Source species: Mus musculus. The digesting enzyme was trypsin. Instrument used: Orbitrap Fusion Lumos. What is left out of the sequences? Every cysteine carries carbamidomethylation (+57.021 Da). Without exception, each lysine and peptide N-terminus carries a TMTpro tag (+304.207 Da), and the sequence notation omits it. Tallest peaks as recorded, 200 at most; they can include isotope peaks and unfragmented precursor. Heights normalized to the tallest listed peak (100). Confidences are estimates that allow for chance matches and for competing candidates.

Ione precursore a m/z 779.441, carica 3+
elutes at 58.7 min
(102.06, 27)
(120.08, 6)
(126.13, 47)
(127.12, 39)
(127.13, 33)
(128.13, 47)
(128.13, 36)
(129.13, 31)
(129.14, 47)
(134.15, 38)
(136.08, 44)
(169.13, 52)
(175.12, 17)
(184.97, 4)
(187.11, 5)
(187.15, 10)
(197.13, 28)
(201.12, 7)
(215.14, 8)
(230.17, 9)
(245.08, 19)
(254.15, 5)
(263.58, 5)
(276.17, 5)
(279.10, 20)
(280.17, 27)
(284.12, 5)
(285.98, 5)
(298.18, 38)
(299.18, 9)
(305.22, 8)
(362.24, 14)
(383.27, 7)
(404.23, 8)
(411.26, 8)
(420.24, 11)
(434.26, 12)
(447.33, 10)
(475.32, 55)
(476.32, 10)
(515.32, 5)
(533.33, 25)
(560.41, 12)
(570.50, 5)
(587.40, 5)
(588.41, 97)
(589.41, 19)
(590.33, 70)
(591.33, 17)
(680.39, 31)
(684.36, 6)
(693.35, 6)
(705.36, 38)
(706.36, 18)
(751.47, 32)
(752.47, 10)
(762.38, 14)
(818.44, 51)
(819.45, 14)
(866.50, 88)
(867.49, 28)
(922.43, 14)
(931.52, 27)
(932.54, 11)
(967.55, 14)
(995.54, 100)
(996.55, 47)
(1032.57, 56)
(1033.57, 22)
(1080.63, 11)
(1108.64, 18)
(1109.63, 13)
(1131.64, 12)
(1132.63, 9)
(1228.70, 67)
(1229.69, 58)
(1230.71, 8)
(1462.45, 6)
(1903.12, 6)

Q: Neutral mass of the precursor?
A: 2335.301 Da, calculated as (m/z − 1.00728) × 3.

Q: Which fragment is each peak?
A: y1+ +R = 175.12; y2+ +T = 276.17; y3+ +Q = 404.23; y5+ +SV = 590.33; y6+ +D = 705.36; y7+ +I = 818.44; y8+ +L = 931.52; y9+ +T = 1032.57; y10+ +V = 1131.64; y11+ +P = 1228.70; b1+ +G = 362.24; b2+ +L = 475.32; b3+ +L = 588.41; b4+ +Y = 751.47; b5+ +D = 866.50; b6+ +E = 995.54; a2+ = 447.33; a3+ = 560.41; a6+ = 967.55; internal-PV-CO = 169.13; internal-TL-CO = 187.15; internal-PV = 197.13; internal-VT = 201.12; internal-TL = 215.14; internal-DE = 245.08; internal-YD = 279.10; internal-PVT-H2O = 280.17; internal-PVT = 298.18; internal-IPVT = 411.26; E immonium = 102.06; Y immonium = 136.08; tag ion = 305.22; reporter = 126.13; reporter = 127.12; reporter = 127.13; reporter = 128.13; reporter = 128.13; reporter = 129.13; reporter = 129.14; reporter = 134.15; b2+ M+1 = 476.32; b3+ M+1 = 589.41; y6+ M+1 = 706.36; b4+ M+1 = 752.47; y7+ M+1 = 819.45; b5+ M+1 = 867.49; b6+ M+1 = 996.55; y9+ M+1 = 1033.57; y11+ M+1 = 1229.69

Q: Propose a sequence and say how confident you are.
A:
#1 GLLYDEIPVTLIDSVQTR	99%